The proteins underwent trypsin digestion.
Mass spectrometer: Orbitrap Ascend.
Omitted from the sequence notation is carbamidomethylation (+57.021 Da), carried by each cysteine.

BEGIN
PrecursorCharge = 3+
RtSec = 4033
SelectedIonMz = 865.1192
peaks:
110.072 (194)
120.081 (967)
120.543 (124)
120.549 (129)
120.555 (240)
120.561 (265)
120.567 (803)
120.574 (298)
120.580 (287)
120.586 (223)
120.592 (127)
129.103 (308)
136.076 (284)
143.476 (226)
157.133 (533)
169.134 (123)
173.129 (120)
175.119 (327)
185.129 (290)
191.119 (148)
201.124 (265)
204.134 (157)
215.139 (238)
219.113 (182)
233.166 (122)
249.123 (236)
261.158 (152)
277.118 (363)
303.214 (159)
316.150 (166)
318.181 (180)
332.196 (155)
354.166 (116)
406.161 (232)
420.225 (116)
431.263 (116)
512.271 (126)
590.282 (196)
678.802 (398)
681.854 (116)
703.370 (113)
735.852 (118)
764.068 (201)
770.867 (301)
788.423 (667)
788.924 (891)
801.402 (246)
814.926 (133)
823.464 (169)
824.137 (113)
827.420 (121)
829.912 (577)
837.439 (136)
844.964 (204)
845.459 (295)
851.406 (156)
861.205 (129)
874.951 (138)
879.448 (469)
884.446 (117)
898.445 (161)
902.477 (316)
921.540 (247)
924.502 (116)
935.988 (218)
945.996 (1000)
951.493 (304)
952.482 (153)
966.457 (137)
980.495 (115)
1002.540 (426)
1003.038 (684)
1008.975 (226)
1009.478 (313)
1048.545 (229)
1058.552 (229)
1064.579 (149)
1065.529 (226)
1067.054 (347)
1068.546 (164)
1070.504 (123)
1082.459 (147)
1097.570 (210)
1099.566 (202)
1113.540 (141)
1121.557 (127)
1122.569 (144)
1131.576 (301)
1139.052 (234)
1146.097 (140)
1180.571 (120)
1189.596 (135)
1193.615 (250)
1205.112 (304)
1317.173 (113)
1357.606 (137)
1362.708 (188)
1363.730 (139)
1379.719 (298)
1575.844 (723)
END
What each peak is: [(303.214, "y2+"), (951.493, "y8+"), (1064.579, "y9+"), (1193.615, "y10+"), (1379.719, "y12+"), (1575.844, "y14+"), (788.423, "y14++"), (844.964, "y15++"), (902.477, "y16++"), (945.996, "y17++"), (1002.540, "y18++"), (1067.054, "y19++"), (1131.576, "y20++"), (1205.112, "y21++"), (185.129, "b2+"), (332.196, "b3+"), (590.282, "b5+"), (703.370, "b6+"), (129.103, "y1-H2O+"), (1362.708, "y12-NH3+"), (681.854, "y12-NH3++"), (1058.552, "y19-NH3++"), (1122.569, "y20-H2O++"), (157.133, "a2+"), (316.150, "int LSD"), (406.161, "int FEE"), (512.271, "int PVSVE"), (120.081, "imm F"), (788.924, "y14++ iso1"), (845.459, "y15++ iso1"), (1003.038, "y18++ iso1")]
Best match: AIFEELSDIPVSVELASDFLDRK
Estimated confidence: very high
Chemical formula: C117H185N27O39
Error: +1.3 ppm
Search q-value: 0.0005
Measured neutral mass: 2592.336 Da